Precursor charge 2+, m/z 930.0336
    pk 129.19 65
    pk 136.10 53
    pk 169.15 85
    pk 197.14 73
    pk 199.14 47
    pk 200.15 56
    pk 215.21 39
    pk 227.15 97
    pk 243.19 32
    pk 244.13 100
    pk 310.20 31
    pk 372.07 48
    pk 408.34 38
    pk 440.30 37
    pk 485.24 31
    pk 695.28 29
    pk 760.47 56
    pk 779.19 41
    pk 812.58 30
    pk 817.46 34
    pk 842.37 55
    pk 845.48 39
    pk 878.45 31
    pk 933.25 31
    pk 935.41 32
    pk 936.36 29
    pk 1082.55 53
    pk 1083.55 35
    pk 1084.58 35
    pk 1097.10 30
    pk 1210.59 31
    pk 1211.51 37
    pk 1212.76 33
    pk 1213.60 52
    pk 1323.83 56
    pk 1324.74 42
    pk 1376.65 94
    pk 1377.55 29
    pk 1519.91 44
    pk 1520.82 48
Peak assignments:
y1-H2O: 129.19
a2: 199.14
b2: 227.15
y4: 408.34
y14(2+) or b7-NH3: 760.47
y9: 935.41
y10: 1082.55
y10 M+1: 1083.55
y11: 1210.59
y12: 1323.83
y12 M+1: 1324.74
y14: 1519.91
Candidate: LLLPVLQFSQIQASSSK
Reliability: 0.90
Chemical formula: C85H143N21O25
Explained intensity: 32%
Cleavages seen: 7 of 16
From protein: protein NOXP20 isoform X1 (fam114a1.L, A0A1L8HTP8)
Position in protein: 507-523
Species: Xenopus laevis

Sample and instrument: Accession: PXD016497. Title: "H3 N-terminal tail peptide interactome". The sample originates from Xenopus laevis. Sample details: material: egg extract; extract: biotinylated H3.3 N-terminal tail peptide pull-down, streptavidin beads. Protease used: trypsin. Mass spectrometer: Orbitrap Fusion. Fragmentation method: HCD. Fragment tolerance: 0.5 m/z.